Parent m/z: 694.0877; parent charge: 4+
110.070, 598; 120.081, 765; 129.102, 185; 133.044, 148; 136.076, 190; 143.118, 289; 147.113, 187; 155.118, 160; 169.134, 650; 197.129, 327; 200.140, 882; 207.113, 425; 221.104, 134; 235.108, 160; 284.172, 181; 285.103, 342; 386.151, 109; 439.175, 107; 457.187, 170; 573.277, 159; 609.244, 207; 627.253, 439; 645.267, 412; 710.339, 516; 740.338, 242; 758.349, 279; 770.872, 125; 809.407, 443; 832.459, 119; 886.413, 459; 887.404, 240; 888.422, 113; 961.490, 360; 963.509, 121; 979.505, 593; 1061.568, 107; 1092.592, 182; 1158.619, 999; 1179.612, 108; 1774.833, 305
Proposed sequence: M[+15.9949]HTASTIAGISFSNC[+57.0215]SLGIVHSMAHK
Confidence: 99%
Elemental formula: C117H189N35O37S3
Theoretical neutral mass: 2772.3146 Da
Error: +2.6 ppm
Share of listed intensity explained: 65%
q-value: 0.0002
Source protein: Iron-containing alcohol dehydrogenase (TPE_0336, S5ZJU8)
Order not fixed by the main ion series: M1-H2, S5-T6, A8-G9, S11-F12, S13-C15, G18-I19, S22-A24
Fragment ions: Imm-H 110.070, Imm-F 120.081, y1-H2O 129.102, Imm-C(cam) 133.044, y1 147.113, internal SF-CO 207.113, b2-CH4SO 221.104, internal SF 235.108, y2 284.172, b2 285.103, b3 386.151, b4-H2O 439.175, b4 457.187, y5 573.277, b6-H2O 627.253, b6 645.267, y6 710.339, b7-H2O 740.338, b7 758.349, y14(2+) 770.872, y7 809.407, b9 886.413, y9-H2O 961.490, y9 979.505, y10 1092.592, y11 1179.612, y16 1774.833

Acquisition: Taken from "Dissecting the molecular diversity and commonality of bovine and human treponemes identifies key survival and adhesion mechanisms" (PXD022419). Sample conditions: organism: Treponema pedis; material: cell pellet. Digest: trypsin. Spectra from Q Exactive.